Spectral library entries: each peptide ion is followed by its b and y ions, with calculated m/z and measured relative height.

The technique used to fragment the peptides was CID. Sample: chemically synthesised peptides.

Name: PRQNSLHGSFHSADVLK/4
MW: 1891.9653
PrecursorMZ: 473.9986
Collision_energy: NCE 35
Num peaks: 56
147.1128 9 y1
180.1363 1 y3^2+
191.6135 1 b3^2+
237.6497 1 y4^2+
248.6350 3 b4^2+
254.1611 2 b2
257.1450 1 y7^3+
260.1969 5 y2
273.1683 1 y5^2+
278.4841 3 b7^3+
292.1510 12 b5^2+
306.1678 1 y8^3+
316.6843 4 y6^2+
335.1784 8 y9^3+
348.6930 6 b6^2+
354.1856 2 y10^3+
359.2653 25 y3
382.2197 2 b3
385.2138 5 y7^2+
399.8719 26 y11^3+
417.2225 30 b7^2+
421.2110 39 b11^3+
437.5666 6 y12^3+
445.7332 9 b8^2+
450.2217 24 b12^3+
458.7480 7 y8^2+
474.2922 1 y4
489.2492 3 b9^2+
496.2627 6 b4
502.2640 4 y9^2+
504.5916 9 y14^3+
512.2430 100 b14^3+
530.7747 23 y10^2+
545.2659 58 b15^3+
545.3293 58 y5
547.2778 7 y15^3+
562.7834 33 b10^2+
582.9605 38 b16^3+
583.2947 38 b5
599.3042 37 y11^2+
599.3115 37 y16^3+
631.3129 18 b11^2+
632.3614 40 y6
655.8462 5 y12^2+
674.8289 4 b12^2+
696.3787 20 b6
699.3622 1 y13^2+
767.8609 9 b14^2+
769.4203 3 y7
817.3951 17 b15^2+
820.4130 1 y15^2+
833.4377 1 b7
898.4636 1 y16^2+
916.4887 1 y8
1003.5208 1 y9
1060.5422 1 y10

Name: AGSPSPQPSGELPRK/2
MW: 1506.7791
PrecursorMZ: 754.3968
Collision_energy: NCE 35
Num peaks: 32
216.0979 1 b3
303.2139 1 y2
313.1506 1 b4
393.7271 1 y7^2+
400.1827 23 b5
400.2667 23 y3
442.2534 4 y8^2+
497.2354 3 b6
506.2827 1 y9^2+
513.3508 17 y4
554.8091 55 y10^2+
598.3251 8 y11^2+
625.2940 12 b7
642.3933 2 y5
646.8515 100 y12^2+
681.3441 24 b14^2+
690.3675 37 y13^2+
699.4148 9 y6
718.8782 6 y14^2+
786.4468 3 y7
809.3788 2 b9
866.4003 4 b10
883.4996 100 y8
995.4429 10 b11
1011.5582 4 y9
1108.5270 67 b12
1108.6110 67 y10
1195.6429 6 y11
1205.5797 1 b13
1292.6957 4 y12
1361.6808 1 b14
1379.7278 1 y13

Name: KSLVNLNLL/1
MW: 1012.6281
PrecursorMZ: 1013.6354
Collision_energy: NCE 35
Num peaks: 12
329.2183 1 b3
359.2289 1 y3
428.2867 8 b4
472.3130 1 y4
542.3297 7 b5
586.3559 3 y5
655.4138 35 b6
685.4243 4 y6
769.4567 22 b7
798.5084 2 y7
882.5407 100 b8
885.5404 4 y8

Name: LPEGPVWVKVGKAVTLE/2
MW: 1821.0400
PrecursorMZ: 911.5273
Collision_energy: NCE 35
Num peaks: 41
261.1445 1 y2
340.1867 2 b3
362.1922 1 y3
397.2082 2 b4
461.2606 1 y4
494.2609 1 b5
522.3266 1 y10^2+
532.2977 1 y5
553.3239 2 b10^2+
581.8346 1 b11^2+
593.3293 7 b6
615.3663 2 y11^2+
645.8821 3 b12^2+
660.3926 4 y6
681.4006 5 b13^2+
713.4268 3 y13^2+
717.4141 16 y7
730.9348 18 b14^2+
741.9376 12 y14^2+
779.4086 9 b7
781.4587 42 b15^2+
806.4589 9 y15^2+
816.4825 9 y8
838.0007 100 b16^2+
854.9852 25 y16^2+
878.4771 13 b8
944.5775 15 y9
1006.5720 5 b9
1043.6459 12 y10
1105.6405 10 b10
1162.6619 3 b11
1229.7252 11 y11
1290.7568 6 b12
1328.7937 1 y12
1361.7939 2 b13
1425.8464 3 y13
1460.8624 5 b14
1482.8679 3 y14
1561.9100 1 b15
1611.9105 2 y15
1708.9633 1 y16